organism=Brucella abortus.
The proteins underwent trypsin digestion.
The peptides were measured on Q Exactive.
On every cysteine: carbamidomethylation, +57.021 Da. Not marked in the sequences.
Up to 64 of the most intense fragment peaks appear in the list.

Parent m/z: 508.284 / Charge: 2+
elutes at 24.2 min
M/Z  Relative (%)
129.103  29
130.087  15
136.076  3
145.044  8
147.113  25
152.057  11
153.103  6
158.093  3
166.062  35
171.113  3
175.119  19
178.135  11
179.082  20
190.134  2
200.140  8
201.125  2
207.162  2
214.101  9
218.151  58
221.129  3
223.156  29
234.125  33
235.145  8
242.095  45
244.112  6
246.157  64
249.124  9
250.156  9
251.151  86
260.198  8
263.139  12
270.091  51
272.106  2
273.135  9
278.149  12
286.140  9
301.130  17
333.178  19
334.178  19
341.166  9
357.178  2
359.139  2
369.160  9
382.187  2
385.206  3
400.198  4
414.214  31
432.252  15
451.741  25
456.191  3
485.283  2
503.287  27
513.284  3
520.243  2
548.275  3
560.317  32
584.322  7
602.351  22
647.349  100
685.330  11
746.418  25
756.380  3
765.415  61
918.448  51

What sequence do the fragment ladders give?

Since the precursor at m/z 508.284 has charge 2+, its neutral mass is 1014.553 Da.

y ladder, read from the C-terminal end, beginning with water plus a proton (19.018):
y1 147.113: +128.095 = K
y2 218.151: +71.038 = A
y3 333.178: +115.027 = D
y5 503.287: +170.109 = possibly A + V, or G + L/I
y6 602.351: +99.064 = V
y7 765.415: +163.064 = Y
The last y ion falls 250.15 short of MH+, which corresponds to possibly H + L/I

b ions read from the N-terminal end; the starting point is a proton (1.007):
b2 251.151: +250.144 = possibly H + L/I
b3 414.214: +163.063 = Y
b4 513.284: +99.070 = V
b5 584.322: +71.038 = A

The complement of y 333.178 lies 99.07 from b 584.322: V

Reading, N- to C-terminus: <250.144>YVAVDAK (unresolved stretches are given as masses).

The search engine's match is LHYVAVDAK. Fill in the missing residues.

The gap of 250.144 is LH, calculated 250.143.
Whole peptide: calculated 1014.550 Da, measured 1014.553.

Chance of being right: 99%
Annotation:
129.10	y1-H2O
130.09	y1-NH3
136.08	imm Y
147.11	y1
200.14	y2-H2O
201.13	y2-NH3
218.15	y2
223.16	a2
251.15	b2
286.14	int. AVD
333.18	y3
334.18	int. YVA
357.18	int. AVDA
400.20	int. HYV
414.21	b3
451.74	y8(2+)
503.29	y5
513.28	b4
584.32	b5
602.35	y6
765.42	y7